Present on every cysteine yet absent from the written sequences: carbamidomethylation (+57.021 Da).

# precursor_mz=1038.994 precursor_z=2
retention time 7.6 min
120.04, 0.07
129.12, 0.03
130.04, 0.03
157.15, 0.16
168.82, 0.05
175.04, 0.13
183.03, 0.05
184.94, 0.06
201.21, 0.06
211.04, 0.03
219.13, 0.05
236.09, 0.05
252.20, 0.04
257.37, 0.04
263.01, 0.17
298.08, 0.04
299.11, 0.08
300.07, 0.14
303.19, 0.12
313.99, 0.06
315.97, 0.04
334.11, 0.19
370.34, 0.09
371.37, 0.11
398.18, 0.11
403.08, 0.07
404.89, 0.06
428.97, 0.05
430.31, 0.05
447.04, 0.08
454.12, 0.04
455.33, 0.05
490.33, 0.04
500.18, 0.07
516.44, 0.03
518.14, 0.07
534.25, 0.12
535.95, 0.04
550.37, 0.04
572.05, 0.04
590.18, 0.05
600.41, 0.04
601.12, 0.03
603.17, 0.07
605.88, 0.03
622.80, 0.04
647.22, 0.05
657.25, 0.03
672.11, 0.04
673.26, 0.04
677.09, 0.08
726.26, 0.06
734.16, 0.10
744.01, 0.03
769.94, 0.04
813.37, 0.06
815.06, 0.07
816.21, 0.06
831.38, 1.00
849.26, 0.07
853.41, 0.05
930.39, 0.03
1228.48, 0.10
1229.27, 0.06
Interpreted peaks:
mz,ion
175.04,y1 +R
303.19,y2 +K
590.18,y5 +GTE
677.09,y6 +S
831.38,y8 +PG
930.39,y9 +V
1228.48,y12 +PSN
184.94,b2 +IA
447.04,b4 +FD
518.14,b5 +A
647.22,b6 +E
849.26,b8 +SD
813.37,y8-H2O
313.99,b3-H2O
428.97,b4-H2O
500.18,b5-H2O
157.15,a2
734.16,b7 or y7
120.04,imm. F
Candidate: IAFDAESDPSNVPGSGTEKR (near certain, 99%)
Monoisotopic mass: 2075.9760 Da; Intensity explained: 48%; Cleavages seen: 11 of 19; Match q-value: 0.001; Order not fixed by the main ion series: I1-A2, F3-D4, S7-D8, P9-N11, P13-G14, G16-E18

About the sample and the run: Enzyme used for proteolysis: trypsin. Instrument: Orbitrap Fusion Lumos. Fragment tolerance: 0.5 m/z.